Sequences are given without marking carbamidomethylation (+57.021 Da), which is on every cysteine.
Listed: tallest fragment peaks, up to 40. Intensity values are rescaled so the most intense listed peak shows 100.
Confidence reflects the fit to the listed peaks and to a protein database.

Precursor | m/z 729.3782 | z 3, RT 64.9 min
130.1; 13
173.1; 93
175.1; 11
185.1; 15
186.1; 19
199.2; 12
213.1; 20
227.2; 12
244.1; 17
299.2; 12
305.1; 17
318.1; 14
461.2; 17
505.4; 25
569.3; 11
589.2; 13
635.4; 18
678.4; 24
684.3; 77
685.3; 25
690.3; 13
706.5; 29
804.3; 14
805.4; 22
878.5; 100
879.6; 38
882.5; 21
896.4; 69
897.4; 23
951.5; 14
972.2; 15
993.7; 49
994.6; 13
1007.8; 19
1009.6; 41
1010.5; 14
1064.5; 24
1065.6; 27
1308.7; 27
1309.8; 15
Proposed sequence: SREPVDPDLLADPGRPLNAPG, probability 0.99
Modified residues: none
Monoisotopic mass: 2185.1127 Da
Mass error: +0.0 ppm
Organism: Mycolicibacterium smegmatis
Residues the ladder does not order: S1-V5, P7-D8, P13-A19, P20-G21
Explained peaks: 173.1 [y2], 244.1 [y3 or b2], 505.4 [b9 2+], 569.3 [b5], 684.3 [b6], 685.3 [b6 isotope], 706.5 [y7-H2O], 878.5 [y9], 879.6 [y9 isotope], 896.4 [b8], 897.4 [b8 isotope], 972.2 [y19 2+ or b18 2+], 993.7 [y10], 994.6 [y10 isotope], 1007.8 [b19 2+], 1009.6 [b9], 1010.5 [b9 isotope], 1064.5 [y11], 1308.7 [b12], 1309.8 [b12 isotope]

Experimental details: Taxon: Mycolicibacterium smegmatis. Sample details: material: whole cells; medium: Middlebrook 7H9; time: mid-exponential phase (OD600 0.8); genotype: nagA deletion mutant. Proteolytic enzyme: trypsin. Source instrument: Orbitrap Fusion. Fragment m/z values are accurate only to about 0.5.